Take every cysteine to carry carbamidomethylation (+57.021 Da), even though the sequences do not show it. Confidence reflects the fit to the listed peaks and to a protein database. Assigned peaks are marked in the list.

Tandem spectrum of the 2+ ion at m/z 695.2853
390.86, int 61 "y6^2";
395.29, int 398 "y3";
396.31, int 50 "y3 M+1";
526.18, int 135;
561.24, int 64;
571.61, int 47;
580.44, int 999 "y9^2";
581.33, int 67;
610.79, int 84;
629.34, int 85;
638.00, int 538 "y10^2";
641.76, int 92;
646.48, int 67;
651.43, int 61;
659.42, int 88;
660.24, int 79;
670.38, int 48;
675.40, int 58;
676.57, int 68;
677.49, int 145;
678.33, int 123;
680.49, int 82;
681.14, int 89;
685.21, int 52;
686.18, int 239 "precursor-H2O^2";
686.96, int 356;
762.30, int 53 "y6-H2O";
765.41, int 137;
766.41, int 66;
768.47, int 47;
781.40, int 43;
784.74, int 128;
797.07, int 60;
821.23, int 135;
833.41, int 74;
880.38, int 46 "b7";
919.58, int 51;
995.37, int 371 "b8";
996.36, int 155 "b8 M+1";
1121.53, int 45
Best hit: DDSYERNDYGR, 98%
Chemical formula: C56H80N18O24; Precursor mass error: -2.3 ppm; Matched intensity: 52%; Bonds covered: 5 of 10; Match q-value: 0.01

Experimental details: Material from Magallana gigas was analysed. The peptides come from proteins digested with trypsin. Fragment tolerance: 0.5 m/z.